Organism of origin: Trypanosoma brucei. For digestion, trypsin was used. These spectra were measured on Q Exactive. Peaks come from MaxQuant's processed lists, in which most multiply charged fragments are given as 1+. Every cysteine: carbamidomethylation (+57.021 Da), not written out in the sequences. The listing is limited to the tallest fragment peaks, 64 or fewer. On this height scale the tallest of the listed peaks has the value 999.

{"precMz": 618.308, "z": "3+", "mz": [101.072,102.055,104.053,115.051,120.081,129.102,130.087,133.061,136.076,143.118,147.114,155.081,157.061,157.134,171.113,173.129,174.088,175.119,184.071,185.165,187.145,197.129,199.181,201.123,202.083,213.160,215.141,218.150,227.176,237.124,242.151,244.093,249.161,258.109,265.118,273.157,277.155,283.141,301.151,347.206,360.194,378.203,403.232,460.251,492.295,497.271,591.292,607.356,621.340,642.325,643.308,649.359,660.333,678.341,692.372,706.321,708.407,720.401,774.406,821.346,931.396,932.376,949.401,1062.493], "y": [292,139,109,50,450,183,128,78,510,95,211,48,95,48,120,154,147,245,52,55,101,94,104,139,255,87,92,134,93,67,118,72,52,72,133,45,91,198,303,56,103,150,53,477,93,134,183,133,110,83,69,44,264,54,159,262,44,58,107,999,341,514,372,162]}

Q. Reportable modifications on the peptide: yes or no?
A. Yes, namely formylation on S11.

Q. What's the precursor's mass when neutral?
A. The expression (m/z − 1.00728) × 3 evaluates to 1851.902 Da.

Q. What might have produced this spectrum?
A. NSVLTYLLQDS[Formyl]MGGQAK - highly likely, 90%

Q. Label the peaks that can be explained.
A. 821.346 -> y(8), 932.376 -> y(9)-NH3, 136.076 -> immonium Y, 460.251 -> y(5), 949.401 -> y(9), 931.396 -> y(9)-H2O, 301.151 -> b(3), 101.072 -> immonium Q, 660.333 -> b(6)-H2O, 706.321 -> y(7), 202.083 -> b(2), 147.114 -> y(1), 283.141 -> b(3)-H2O, 591.292 -> y(6), 129.102 -> y(1)-H2O, 1062.493 -> y(10), 378.203 -> internal-LTY, 174.088 -> a(2), 201.123 -> y(2)-NH3, 218.150 -> y(2), 497.271 -> b(5)-H2O, 265.118 -> internal-TY, 130.087 -> y(1)-NH3, 242.151 -> internal-LQ, 104.053 -> immonium M, 774.406 -> b(7)-NH3, 199.181 -> internal-LL-CO, 360.194 -> internal-LTY-H2O, 187.145 -> internal-LT-CO, 197.129 -> internal-LT-H2O, 227.176 -> internal-LL, 215.141 -> internal-LT, 277.155 -> internal-YL, 213.160 -> internal-VL, 244.093 -> internal-QD, 237.124 -> internal-TY-CO, 185.165 -> internal-VL-CO, 678.341 -> b(6), 403.232 -> y(4), 249.161 -> internal-YL-CO, 184.071 -> b(2)-H2O, 115.051 -> internal-GG, 273.157 -> a(3)

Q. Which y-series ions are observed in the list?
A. y1, y2, y4, y5, y6, y7, y8, y9 and y10.